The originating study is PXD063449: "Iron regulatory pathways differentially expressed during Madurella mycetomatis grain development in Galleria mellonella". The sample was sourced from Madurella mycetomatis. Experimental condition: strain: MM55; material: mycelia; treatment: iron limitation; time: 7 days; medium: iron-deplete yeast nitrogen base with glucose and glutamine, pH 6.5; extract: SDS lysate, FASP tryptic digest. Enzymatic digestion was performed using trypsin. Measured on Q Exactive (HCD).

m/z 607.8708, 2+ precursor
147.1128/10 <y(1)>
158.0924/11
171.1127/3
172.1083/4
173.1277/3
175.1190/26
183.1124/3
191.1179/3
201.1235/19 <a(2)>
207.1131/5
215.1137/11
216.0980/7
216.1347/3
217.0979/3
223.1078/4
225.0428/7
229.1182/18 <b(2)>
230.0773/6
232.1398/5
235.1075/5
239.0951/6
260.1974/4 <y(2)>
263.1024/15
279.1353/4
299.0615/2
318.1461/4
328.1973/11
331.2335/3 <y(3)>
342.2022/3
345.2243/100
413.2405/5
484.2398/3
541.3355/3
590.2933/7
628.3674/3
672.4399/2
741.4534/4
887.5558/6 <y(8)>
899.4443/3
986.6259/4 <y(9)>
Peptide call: VEVSKDLLAIK
ID confidence: 0.99
Elemental formula: C55H99N13O17; Monoisotopic mass: 1213.7282 Da; Intensity explained: 18%; Protein: glycine--tRNA ligase (MMYC01_209174, A0A175VUI8); Organism: Madurella mycetomatis; Residues the ladder does not order: V1-E2, S4-L8